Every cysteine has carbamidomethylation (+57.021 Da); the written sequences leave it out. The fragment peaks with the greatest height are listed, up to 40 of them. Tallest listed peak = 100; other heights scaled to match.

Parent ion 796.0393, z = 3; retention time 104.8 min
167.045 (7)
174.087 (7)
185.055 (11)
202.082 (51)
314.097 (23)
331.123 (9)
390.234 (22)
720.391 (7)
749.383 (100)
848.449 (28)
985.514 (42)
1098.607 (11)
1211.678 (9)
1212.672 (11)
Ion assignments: 390.234 y(4) | 749.383 y(7) +PFD | 848.449 y(8) +V | 985.514 y(9) +H | 1211.678 y(11) +LI | 720.391 y(13)^2 +EV | 202.082 b(2) +SN | 331.123 b(3) +E | 185.055 b(2)-NH3 | 314.097 b(3)-NH3 | 174.087 a(2) | 1212.672 y(11) iso1
Leading candidate: SNEDEDEQEVLIHVPFDGSVK (confidence 90%)
Modifications: none
Calculated monoisotopic mass: 2385.0972 Da
Share of listed intensity explained: 95%
Bonds covered: 8 of 20
From protein: Uncharacterized protein (CHLRE_02g110450v5, A8I3E4)
Protein positions: 65-85
Observed mass: 2385.096 Da

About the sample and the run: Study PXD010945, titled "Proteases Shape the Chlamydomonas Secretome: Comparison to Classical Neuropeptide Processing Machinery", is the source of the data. Species sampled: Chlamydomonas reinhardtii. Recorded for this sample: material: soluble secretome of mating gametes; extract: SDS-PAGE gel slice, tryptic digest. Enzyme used for proteolysis: trypsin. Tandem mass spectra were obtained on Orbitrap Fusion.